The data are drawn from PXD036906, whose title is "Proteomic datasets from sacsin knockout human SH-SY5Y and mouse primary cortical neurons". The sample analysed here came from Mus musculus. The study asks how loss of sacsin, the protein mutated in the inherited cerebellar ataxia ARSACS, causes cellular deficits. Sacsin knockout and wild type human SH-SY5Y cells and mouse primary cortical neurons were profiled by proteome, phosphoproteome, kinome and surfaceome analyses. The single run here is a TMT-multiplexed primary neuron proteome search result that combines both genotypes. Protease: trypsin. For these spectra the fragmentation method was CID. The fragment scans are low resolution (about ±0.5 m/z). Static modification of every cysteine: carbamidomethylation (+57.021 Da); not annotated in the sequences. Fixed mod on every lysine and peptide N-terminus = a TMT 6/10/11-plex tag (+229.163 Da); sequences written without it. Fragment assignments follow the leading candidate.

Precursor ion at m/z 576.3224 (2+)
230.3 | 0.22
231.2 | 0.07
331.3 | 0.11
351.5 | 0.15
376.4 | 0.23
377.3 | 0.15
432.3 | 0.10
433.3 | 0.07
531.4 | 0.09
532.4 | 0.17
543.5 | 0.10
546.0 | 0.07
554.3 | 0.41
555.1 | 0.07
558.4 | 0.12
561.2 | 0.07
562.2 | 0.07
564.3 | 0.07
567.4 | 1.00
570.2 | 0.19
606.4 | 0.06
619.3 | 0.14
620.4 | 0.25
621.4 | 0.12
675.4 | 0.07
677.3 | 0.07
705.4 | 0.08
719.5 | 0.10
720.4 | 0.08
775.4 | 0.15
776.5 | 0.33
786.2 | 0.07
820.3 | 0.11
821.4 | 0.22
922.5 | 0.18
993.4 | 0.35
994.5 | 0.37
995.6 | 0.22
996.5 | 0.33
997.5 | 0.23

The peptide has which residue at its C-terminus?
The residue is arginine (R).

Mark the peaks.
376.4 → y3
775.4 → y7
606.4 → b3
705.4 → b4
776.5 → b5
567.4 → p-H2O++

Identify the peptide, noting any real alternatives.
FQTVANSR 0.90

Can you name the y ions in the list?
y3 and y7.

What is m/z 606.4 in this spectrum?
The ion at m/z 606.4 is b3, corresponding to the first 3 residues (FQT), charge 1+.

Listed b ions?
b3, b4 and b5.

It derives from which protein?
MKIAA1400 protein (Pcdh10, Q80TE2), residues 111 to 118.